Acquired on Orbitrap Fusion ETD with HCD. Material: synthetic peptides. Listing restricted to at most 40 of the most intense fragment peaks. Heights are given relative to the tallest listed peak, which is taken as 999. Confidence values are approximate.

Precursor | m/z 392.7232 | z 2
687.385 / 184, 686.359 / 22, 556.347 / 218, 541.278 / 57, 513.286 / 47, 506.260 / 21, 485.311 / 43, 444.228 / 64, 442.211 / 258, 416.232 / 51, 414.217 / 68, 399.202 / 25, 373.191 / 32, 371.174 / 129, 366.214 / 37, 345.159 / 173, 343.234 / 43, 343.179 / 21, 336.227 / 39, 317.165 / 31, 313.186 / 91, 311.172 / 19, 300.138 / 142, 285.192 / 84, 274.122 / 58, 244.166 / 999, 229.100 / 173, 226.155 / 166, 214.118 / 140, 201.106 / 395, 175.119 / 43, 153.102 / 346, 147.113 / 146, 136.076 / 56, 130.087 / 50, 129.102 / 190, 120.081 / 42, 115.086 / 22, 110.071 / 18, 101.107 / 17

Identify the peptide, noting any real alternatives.
#1 PMAAAVPK, 99%

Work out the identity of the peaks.
244.166  y2
201.106  a2
442.211  b5
556.347  y6
129.102  y1-18
687.385  y7
345.159  int MAAA
229.100  b2
226.155  y2-18
147.113  y1
300.138  b3
214.118  int AAA
371.174  b4
313.186  int AAAV
414.217  a5
274.122  int MAA
541.278  b6
130.087  y1-17
513.286  a6
485.311  y5
343.234  y3
343.179  a4
101.107  imm. K